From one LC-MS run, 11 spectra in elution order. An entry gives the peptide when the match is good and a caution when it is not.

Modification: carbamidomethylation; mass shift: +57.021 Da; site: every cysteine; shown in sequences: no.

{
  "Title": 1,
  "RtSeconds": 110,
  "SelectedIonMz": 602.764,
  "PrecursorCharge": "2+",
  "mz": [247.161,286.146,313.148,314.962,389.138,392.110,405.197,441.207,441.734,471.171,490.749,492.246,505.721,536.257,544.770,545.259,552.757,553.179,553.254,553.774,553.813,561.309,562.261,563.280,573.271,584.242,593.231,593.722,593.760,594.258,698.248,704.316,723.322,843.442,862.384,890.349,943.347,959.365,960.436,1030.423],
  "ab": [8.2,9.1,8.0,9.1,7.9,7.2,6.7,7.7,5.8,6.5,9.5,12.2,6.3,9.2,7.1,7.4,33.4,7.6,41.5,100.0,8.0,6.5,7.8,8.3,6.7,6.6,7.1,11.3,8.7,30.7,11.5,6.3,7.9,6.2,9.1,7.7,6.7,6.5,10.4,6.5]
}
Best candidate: RES(ph)ASSSSSVK [very low]; RESAS(ph)SSSSVK [very low]; RESASS(ph)SSSVK [very low]
Precursor neutral mass: 1203.513 Da
Identified fragments, taking the likeliest candidate:
b2: 286.146
b6: 698.248
b9: 959.365
y10-H2O: 1030.423
b9-H2O++: 471.171
b10-H3PO4: 960.436
precursor-H3PO4++: 553.774
precursor-H2O++: 593.760
precursor-NH3++: 594.258

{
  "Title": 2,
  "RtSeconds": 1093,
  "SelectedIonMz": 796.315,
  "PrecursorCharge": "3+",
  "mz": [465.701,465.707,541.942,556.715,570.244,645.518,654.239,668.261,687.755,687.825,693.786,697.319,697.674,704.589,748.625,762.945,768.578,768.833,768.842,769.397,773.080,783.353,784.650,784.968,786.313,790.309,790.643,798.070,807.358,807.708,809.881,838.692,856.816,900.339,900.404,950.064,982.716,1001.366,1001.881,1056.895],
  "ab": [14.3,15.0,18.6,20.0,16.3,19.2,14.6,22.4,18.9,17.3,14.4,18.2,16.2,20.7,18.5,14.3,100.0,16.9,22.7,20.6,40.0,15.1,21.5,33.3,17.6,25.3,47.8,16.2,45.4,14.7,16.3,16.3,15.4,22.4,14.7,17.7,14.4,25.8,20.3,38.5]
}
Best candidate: GSQIDSHSSNSNY(ph)HDSWETR [low]
Precursor neutral mass: 2385.923 Da
Identified fragments:
y7++: 465.707
y10++: 687.755
y14++: 900.339
y16++: 1001.366
b6-H2O: 570.244
precursor-H2O+++: 790.309
precursor-NH3+++: 790.643

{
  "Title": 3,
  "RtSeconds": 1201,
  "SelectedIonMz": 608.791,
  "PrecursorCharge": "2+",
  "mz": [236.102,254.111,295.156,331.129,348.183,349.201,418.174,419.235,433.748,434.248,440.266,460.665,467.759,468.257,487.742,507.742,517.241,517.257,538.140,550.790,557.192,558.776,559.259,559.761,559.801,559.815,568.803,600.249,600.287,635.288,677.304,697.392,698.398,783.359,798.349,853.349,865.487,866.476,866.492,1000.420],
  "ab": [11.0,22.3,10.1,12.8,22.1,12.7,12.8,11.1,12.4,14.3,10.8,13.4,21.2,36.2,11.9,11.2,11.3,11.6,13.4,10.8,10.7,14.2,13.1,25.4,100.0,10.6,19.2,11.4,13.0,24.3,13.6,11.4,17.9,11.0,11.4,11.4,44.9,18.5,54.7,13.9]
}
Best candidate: SPS(ph)PAHIVSNK [fairly high]; S(ph)PSPAHIVSNK [very low]
Modifications: phosphorylation on S3; Monoisotopic mass: 1215.5649 Da; Cleavages seen: 3 of 10; Precursor neutral mass: 1215.567 Da
Identified fragments, taking the likeliest candidate:
y3: 348.183
y6: 697.392
y6++: 349.201
y8: 865.487
y9-H3PO4++: 467.759
y9-H2O++: 507.742
b3-H3PO4: 254.111
b6-H3PO4: 559.259
precursor-H3PO4++: 559.801
precursor-NH3++: 600.287

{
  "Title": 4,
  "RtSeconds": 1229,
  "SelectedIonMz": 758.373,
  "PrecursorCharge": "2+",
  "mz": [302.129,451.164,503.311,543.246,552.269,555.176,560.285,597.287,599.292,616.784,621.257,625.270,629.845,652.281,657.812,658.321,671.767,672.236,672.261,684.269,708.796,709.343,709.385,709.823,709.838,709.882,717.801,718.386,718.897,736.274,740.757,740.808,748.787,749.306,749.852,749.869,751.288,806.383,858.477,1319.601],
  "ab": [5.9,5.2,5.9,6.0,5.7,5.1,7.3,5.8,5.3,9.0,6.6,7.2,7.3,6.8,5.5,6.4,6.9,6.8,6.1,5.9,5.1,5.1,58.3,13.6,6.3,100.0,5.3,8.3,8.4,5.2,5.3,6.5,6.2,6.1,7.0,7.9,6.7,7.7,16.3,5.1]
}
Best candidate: VPPREPLS(ph)PSNSR [low]
Precursor neutral mass: 1514.731 Da
Identified fragments:
y5: 560.285
y11: 1319.601
y5-NH3: 543.246
b8-H3PO4: 858.477
precursor-H3PO4++: 709.385
precursor-NH3++: 749.852
precursor-H3PO4++ isotope: 709.882

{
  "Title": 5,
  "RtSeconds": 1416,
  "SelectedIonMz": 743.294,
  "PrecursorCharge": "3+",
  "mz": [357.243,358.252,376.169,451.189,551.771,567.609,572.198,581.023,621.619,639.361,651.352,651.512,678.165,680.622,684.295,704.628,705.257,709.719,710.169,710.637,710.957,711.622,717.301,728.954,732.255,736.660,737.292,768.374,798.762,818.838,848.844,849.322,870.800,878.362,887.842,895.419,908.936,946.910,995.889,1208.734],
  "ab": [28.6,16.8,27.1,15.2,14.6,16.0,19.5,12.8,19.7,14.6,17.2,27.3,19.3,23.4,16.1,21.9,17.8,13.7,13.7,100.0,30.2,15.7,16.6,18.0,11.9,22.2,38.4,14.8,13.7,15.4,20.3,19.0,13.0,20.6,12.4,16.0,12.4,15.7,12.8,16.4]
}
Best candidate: THHCS(ph)EEKEDEDYMPIK [medium]; T(ph)HHCSEEKEDEDYMPIK [very low]
Precursor neutral mass: 2226.860 Da
Identified fragments, taking the likeliest candidate:
y3: 357.243
y5: 651.352
y7: 895.419
b3: 376.169
b13++: 870.800
precursor-H3PO4+++: 710.637
precursor-H2O+++: 737.292

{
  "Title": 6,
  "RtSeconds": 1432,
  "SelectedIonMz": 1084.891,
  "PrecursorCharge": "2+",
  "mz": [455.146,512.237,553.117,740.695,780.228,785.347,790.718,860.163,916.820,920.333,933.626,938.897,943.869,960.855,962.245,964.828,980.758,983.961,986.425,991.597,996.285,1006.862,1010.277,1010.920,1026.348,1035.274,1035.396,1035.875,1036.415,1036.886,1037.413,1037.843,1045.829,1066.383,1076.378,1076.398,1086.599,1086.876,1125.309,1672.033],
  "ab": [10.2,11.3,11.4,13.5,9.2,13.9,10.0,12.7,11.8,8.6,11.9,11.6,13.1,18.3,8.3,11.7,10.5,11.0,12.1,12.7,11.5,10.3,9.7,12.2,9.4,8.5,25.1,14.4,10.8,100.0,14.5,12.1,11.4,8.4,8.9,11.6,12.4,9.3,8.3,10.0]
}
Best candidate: HSCS(ph)PMGDGDPEAMEESPR [low]; HS(ph)CSPMGDGDPEAMEESPR [very low]; HSCSPMGDGDPEAMEES(ph)PR [very low]
Precursor neutral mass: 2167.767 Da
Identified fragments, taking the likeliest candidate:
b6: 780.228
b10-H3PO4: 1026.348
precursor-NH3++: 1076.378

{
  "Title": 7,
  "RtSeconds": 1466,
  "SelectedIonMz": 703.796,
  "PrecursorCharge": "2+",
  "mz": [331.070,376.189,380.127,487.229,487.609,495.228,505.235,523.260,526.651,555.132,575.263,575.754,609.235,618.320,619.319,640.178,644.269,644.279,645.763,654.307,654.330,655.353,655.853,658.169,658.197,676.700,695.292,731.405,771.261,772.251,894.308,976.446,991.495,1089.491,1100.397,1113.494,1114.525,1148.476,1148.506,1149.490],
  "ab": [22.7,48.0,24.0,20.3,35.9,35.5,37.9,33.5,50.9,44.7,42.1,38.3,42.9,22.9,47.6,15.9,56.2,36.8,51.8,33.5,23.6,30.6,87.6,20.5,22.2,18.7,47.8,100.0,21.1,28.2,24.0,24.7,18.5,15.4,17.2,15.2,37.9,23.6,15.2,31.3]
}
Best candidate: EESSY(ph)ILESNR [low]; EES(ph)SYILESNR [very low]; EESS(ph)YILESNR [very low]
Precursor neutral mass: 1405.577 Da
Identified fragments, taking the likeliest candidate:
y3: 376.189
y4: 505.235
y5: 618.320
y6: 731.405
y9: 1148.506
y4-H2O: 487.229
b5-H2O: 658.169
b6-H2O: 771.261
precursor-NH3++: 695.292

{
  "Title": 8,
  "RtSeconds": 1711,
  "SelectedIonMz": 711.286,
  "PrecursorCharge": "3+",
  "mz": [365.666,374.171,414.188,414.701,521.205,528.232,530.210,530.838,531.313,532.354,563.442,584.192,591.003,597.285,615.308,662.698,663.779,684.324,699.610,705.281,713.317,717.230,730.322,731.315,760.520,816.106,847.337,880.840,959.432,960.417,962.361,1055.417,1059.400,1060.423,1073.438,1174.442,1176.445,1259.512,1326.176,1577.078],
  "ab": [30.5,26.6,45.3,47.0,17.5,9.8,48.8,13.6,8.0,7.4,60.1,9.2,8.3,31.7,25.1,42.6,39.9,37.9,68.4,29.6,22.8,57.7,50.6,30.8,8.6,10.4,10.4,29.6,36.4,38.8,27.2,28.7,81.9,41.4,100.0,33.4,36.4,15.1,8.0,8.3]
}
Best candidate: KDEELDPMDPSSY(ph)SDAPR [fairly high]
Modifications: phosphorylation on Y13; Monoisotopic mass: 2130.8453 Da; Cleavages seen: 5 of 17; Precursor neutral mass: 2130.836 Da
Identified fragments:
y8: 962.361
y9: 1059.400
y9++: 530.210
y10: 1174.442
b6: 730.322
b6++: 365.666
b7++: 414.188
b9: 1073.438
y5-NH3: 528.232
y9-H2O++: 521.205
b5-H2O: 597.285
b9-H2O: 1055.417
b12-H2O++: 663.779
precursor-H2O+++: 705.281

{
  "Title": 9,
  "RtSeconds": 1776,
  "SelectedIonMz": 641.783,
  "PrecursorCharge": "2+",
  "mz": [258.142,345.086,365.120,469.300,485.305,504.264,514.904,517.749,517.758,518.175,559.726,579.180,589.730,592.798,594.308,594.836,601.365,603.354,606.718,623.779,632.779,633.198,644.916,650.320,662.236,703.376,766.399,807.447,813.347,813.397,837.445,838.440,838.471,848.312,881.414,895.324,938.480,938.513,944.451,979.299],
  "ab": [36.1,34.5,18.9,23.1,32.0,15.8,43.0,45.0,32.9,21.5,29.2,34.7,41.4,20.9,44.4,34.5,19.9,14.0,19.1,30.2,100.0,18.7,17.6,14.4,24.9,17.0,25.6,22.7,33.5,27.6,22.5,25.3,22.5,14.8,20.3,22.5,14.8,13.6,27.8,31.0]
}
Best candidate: TY(ph)TAYVDLEK [medium]; T(ph)YTAYVDLEK [very low]
Precursor neutral mass: 1281.551 Da
Identified fragments, taking the likeliest candidate:
y4: 504.264
y6: 766.399
y7: 837.445
y8: 938.480
b2: 345.086
y2-H2O: 258.142
precursor-H3PO4++: 592.798
precursor-H2O++: 632.779

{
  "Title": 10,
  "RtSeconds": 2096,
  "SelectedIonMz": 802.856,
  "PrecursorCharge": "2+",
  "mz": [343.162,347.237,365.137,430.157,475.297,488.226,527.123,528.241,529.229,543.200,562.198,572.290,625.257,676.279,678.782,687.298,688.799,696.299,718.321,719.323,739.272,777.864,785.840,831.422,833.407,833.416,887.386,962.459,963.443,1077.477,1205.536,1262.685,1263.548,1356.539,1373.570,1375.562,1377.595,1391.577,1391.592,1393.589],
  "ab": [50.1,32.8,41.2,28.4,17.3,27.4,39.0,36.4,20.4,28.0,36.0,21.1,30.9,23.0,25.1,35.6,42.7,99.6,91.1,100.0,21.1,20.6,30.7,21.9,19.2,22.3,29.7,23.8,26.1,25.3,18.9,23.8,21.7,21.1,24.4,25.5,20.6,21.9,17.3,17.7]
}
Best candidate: NVEGQDMLY(ph)QSLK [fairly high]
Modifications: phosphorylation on Y9; Monoisotopic mass: 1603.6953 Da; Cleavages seen: 6 of 12; Precursor neutral mass: 1603.697 Da
Identified fragments:
y5: 718.321
y7: 962.459
y8: 1077.477
y9: 1205.536
y11: 1391.592
y11++: 696.299
b3: 343.162
b5: 528.241
b8: 887.386
y11-H2O: 1373.570
y11-H2O++: 687.298
b6-H2O: 625.257
internal EGQD: 430.157

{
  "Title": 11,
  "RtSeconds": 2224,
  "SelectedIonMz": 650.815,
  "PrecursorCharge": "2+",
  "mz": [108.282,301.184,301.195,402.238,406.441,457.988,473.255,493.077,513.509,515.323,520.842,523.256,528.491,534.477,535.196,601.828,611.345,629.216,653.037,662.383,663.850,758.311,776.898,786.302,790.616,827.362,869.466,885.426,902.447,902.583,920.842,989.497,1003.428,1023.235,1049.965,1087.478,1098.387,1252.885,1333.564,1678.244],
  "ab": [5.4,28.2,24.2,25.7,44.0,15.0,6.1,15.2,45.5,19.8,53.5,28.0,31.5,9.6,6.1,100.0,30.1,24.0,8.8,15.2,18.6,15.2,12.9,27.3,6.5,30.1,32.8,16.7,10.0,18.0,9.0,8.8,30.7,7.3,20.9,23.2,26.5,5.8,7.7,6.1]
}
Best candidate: T(ph)ISQEFLTPGK [medium]; TIS(ph)QEFLTPGK [very low]
Precursor neutral mass: 1299.615 Da
Identified fragments, taking the likeliest candidate:
y3: 301.184
y4: 402.238
y5: 515.323
y6: 662.383
b6: 786.302
y9-NH3: 989.497
b8-H3PO4: 902.447
a6: 758.311
precursor-H3PO4++: 601.828

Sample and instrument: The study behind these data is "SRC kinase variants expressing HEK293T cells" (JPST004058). Sample: Homo sapiens. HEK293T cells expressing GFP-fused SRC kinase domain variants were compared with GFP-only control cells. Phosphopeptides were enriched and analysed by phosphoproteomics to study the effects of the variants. Conditions of this sample: strain: HEK293T; material: cell lysate; extract: TiO2 phosphopeptide enrichment. Peptides were generated by digestion with trypsin.